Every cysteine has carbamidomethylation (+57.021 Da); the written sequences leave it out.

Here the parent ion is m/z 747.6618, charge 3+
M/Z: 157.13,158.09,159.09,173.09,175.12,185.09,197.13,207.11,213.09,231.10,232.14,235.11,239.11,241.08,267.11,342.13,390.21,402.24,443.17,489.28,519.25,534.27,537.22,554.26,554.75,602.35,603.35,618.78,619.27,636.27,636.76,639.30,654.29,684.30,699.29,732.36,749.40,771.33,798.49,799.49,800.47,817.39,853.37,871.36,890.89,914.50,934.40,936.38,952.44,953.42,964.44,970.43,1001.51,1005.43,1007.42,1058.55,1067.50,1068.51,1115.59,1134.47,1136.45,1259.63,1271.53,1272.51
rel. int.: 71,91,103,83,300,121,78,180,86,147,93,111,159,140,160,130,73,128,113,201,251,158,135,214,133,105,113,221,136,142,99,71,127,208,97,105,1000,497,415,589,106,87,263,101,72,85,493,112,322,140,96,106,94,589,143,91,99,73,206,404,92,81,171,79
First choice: [+42.0106]-SETTHTATVHEAYSFACMR
Confidence in the match: 99%
Molecular formula: C94H141N27O33S2
Precursor error: +0.4 ppm
Bonds covered: 11 of 18
Precursor neutral mass: 2239.964 Da
Assigned peaks: 158.09: y1-17 | 173.09: TA internal | 175.12: y1 | 207.11: AY-28 internal | 231.10: a2 | 235.11: AY internal | 239.11: TH internal | 241.08: b2-18 | 267.11: HE internal | 342.13: b3-18 | 537.22: y4 | 554.26: b10(2+) | 618.78: b11(2+) | 636.27: y10(2+) | 654.29: b12(2+) | 684.30: y5 | 699.29: b6 | 771.33: y6 | 853.37: b8-18 | 871.36: b8 | 890.89: y15(2+) | 934.40: y7 | 952.44: b9-18 | 970.43: b9 | 1005.43: y8 | 1134.47: y9 | 1271.53: y10

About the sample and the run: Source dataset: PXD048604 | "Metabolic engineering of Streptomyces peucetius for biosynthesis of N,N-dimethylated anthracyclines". This one is from Streptomyces peucetius subsp. caesius. Digestion protease: trypsin. Instrument = Q Exactive HF; fragmentation = HCD.